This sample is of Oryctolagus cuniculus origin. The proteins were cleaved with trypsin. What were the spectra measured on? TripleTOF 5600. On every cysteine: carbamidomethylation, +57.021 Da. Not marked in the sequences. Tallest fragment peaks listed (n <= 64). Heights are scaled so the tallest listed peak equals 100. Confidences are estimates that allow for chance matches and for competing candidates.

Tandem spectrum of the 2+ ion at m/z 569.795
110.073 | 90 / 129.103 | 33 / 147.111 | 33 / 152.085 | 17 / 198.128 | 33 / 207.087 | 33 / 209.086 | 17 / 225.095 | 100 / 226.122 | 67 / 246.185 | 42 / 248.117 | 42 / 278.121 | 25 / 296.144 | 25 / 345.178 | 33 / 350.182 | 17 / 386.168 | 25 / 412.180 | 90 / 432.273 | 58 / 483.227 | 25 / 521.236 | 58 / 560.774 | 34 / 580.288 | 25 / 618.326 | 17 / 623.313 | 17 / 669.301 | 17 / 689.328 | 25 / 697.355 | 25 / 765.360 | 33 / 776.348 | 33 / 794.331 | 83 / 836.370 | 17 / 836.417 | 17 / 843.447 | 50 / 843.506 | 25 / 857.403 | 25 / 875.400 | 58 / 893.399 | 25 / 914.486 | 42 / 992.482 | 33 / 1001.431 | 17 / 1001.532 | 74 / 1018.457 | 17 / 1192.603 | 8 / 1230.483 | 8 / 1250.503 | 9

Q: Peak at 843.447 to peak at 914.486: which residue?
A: The gap equals 71.039 and corresponds to alanine (A), which has a residue mass of 71.037.

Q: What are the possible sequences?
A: HSAPQADSVVK 99%

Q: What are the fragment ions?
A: 110.07: imm H, 129.10: y1-H2O, 147.11: y1, 207.09: b2-H2O, 225.10: b2, 278.12: b3-H2O, 412.18: int PQAD, 432.27: y4, 521.24: b5, 560.77: prec-H2O++, 794.33: b8, 843.45: y8, 875.40: b9-H2O, 893.40: b9, 914.49: y9, 992.48: b10, 1001.53: y10

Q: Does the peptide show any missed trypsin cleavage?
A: It has none.

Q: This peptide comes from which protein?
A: Nucleoredoxin (NXN, G1SH26), residues 477 to 487.